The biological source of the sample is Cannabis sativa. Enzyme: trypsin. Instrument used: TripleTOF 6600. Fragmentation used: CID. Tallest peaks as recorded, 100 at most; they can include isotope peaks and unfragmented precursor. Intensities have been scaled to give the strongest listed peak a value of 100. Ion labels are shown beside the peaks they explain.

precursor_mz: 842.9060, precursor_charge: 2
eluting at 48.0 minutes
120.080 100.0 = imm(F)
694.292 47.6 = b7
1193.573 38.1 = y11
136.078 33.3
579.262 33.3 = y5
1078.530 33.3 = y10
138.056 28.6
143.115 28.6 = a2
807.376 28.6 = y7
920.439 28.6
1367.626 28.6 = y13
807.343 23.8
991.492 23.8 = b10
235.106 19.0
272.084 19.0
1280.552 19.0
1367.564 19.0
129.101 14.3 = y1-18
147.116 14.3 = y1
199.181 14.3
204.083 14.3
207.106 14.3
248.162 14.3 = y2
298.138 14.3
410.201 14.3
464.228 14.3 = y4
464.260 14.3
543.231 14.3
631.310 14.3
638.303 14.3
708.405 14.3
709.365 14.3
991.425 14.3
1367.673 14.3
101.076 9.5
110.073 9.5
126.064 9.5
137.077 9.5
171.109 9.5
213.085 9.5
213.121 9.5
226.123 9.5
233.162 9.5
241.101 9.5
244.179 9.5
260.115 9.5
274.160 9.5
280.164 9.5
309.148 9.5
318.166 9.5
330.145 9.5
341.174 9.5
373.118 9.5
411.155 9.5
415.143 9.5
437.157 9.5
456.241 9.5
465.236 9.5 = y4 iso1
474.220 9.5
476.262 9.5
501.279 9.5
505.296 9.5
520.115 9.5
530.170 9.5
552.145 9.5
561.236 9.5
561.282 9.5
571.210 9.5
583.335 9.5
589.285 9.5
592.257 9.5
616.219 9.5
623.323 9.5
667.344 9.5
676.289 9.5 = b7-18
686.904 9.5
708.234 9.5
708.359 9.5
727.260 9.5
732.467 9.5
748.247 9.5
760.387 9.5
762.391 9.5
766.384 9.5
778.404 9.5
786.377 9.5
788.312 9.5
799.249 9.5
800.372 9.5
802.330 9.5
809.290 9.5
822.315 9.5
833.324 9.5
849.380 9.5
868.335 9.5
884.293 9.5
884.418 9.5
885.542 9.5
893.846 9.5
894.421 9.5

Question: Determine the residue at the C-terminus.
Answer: That is lysine (K).

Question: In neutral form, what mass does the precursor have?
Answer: 1683.797 Da, i.e. (m/z − 1.00728) × 2.

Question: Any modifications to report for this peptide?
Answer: No modification to report.

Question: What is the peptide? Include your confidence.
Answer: GLFSSDSALLDDSETK
Conf.: 0.99

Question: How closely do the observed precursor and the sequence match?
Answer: m/z calculated: 842.8992. Resulting error: +8.0 ppm.

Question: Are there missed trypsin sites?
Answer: No site was missed.